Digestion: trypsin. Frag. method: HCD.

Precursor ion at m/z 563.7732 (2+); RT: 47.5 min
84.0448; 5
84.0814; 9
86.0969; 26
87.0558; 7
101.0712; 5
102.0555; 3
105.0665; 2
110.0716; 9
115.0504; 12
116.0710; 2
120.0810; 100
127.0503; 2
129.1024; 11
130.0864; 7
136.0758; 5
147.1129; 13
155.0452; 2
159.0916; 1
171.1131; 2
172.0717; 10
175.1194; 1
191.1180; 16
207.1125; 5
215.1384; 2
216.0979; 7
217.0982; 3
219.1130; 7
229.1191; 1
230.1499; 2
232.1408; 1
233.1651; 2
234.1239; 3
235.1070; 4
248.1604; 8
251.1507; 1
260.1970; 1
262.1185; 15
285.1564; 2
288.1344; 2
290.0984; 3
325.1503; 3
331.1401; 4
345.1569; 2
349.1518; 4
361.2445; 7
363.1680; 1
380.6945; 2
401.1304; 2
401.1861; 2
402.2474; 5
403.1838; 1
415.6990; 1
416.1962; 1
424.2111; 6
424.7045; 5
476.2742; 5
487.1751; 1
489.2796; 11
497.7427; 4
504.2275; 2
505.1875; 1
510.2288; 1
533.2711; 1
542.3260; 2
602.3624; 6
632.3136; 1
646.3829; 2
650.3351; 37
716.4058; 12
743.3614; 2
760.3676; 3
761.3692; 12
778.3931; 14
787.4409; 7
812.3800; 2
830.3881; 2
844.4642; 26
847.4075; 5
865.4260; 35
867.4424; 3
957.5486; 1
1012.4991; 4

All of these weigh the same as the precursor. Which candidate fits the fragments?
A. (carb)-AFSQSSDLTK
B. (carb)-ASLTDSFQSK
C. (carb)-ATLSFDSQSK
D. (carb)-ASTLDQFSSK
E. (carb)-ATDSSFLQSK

(carb)-AFSQSSDLTK (A). Matched b and y ions: 11 for A, 4 for B, 4 for C, 3 for D and 5 for E.

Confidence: 99%
Annotated peaks:
120.08 Imm-F
650.34 y6
865.43 y8
86.10 Imm-L/I
262.12 b2
778.39 y7
147.11 y1
761.37 y7-NH3
115.05 b1
129.10 y1-H2O
84.08 Imm-K-NH3
248.16 y2
216.10 int(SQ)
87.06 a1
361.24 y3
130.09 y1-NH3
424.21 y8-H2O 2+
424.70 y8-NH3 2+
207.11 int(FS-CO)
476.27 y4
847.41 y8-H2O
101.07 Imm-Q
84.04 Imm-Q-NH3
349.15 b3
235.11 int(FS)
331.14 b3-H2O
1012.50 y9
497.74 y9-H2O 2+
217.10 int(FS-H2O)
290.10 int(SSD)
234.12 a2
380.69 y7-H2O 2+
230.15 y2-H2O
215.14 int(LT)
345.16 int(FSQ-H2O)
403.18 int(SSDL)
229.12 int(DL)
363.17 int(FSQ)